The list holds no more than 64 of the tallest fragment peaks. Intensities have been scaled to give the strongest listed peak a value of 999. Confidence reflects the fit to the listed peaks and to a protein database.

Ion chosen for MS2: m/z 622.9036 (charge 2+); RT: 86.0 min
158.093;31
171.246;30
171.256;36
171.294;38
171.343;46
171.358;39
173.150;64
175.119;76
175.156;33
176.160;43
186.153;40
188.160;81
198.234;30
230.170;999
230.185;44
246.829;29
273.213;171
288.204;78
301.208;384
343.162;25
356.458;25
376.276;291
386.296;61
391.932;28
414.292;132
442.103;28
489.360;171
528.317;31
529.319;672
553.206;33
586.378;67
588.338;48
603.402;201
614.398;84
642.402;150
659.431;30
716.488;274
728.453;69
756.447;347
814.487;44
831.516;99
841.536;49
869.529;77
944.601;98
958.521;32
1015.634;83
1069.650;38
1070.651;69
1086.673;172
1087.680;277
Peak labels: whole tag = 230.170; b3 = 529.319; b1 = 301.208; b5 = 756.447; y1 = 376.276; y4 = 716.488; y3 = 603.402; y2 = 489.360; a1 = 273.213; b4 = 642.402; b2 = 414.292; y5 = 831.516; y6 = 944.601; b6 = 869.529; a5 = 728.453; y3-NH3 = 586.378; a2 = 386.296; a6 = 841.536; y5-NH3 = 814.487; int DIN = 343.162
Plausible peptides:
1. (+229.16)-ALDINIK(+229.16), probability 0.65
2. (+229.16)-ALDLNLK(+229.16), probability 0.30

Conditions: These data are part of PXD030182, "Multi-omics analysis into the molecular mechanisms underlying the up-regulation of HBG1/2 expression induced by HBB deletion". Sampled organism(s): Homo sapiens. Conditions of this sample: strain: HUDEP2; material: cells; mixed conditions: wild type and HBB knockout. The enzyme used for digestion was trypsin. The fragmentation method was HCD, and the measurements were made on LTQ Orbitrap.